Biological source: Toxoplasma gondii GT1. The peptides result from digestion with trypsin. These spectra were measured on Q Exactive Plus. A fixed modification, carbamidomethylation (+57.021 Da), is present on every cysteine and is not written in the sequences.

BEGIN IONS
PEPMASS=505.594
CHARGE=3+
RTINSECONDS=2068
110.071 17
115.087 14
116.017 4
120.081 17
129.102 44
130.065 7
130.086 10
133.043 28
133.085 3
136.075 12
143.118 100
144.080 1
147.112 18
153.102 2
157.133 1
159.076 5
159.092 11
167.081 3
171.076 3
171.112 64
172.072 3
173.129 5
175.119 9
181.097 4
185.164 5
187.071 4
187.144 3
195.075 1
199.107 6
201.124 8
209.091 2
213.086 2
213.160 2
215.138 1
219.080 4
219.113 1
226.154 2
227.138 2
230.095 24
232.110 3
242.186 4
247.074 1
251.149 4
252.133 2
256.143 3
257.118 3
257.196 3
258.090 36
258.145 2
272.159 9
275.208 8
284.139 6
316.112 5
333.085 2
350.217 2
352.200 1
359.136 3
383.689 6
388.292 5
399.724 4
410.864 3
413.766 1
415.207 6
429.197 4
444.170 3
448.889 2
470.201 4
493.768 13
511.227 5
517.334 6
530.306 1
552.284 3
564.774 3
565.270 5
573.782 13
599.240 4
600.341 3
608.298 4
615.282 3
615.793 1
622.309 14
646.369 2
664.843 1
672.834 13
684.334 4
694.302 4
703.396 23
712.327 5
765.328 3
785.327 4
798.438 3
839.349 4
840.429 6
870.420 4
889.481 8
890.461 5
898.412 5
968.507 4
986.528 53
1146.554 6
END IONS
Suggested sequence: AVTPCPWGEELKK
Conf.: 99%
Modified residues: only the fixed ones
Formula: C68H107N17O20S
Calculated monoisotopic mass: 1513.7599 Da
Intensity explained: 75%
Bond coverage: 11 of 12
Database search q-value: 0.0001
From protein: Peptidase M16 inactive domain-containing protein (TGGT1_227948, S7W5W7)
Location: 1046-1058
Species: Toxoplasma gondii
Measured neutral mass: 1513.760 Da
Stretches of unproven order: A1-V2
What each peak is: 147.11 (y1), 275.21 (y2), 388.29 (y3), 517.33 (y4), 646.37 (y5), 703.40 (y6), 352.20 (y6++), 889.48 (y7), 986.53 (y8), 493.77 (y8++), 1146.55 (y9), 573.78 (y9++), 622.31 (y10++), 415.21 (y10+++), 672.83 (y11++), 448.89 (y11+++), 171.11 (b2), 272.16 (b3), 129.10 (y1-H2O), 130.09 (y1-NH3), 257.20 (y2-H2O), 968.51 (y8-H2O), 564.77 (y9-H2O++), 565.27 (y9-NH3++), 153.10 (b2-H2O), 511.23 (b5-H2O), 143.12 (a2), 159.08 (int(GE-CO)), 173.13 (int(VT-CO)), 181.10 (int(TP-H2O)), 187.07 (int(GE)), 199.11 (int(TP)), 201.12 (int(VT)), 230.10 (int(PC-CO)), 242.19 (int(LK)), 256.14 (int(PW-CO)), 258.09 (int(PC)), 284.14 (int(PW)), 316.11 (int(GEE)), 359.14 (int(TPC)), 429.20 (int(GEEL)), 444.17 (int(CPW)), 470.20 (int(PWGE)), 599.24 (int(PWGEE)), 712.33 (int(PWGEEL)), 133.04 (C(cam) immonium), 159.09 (W immonium)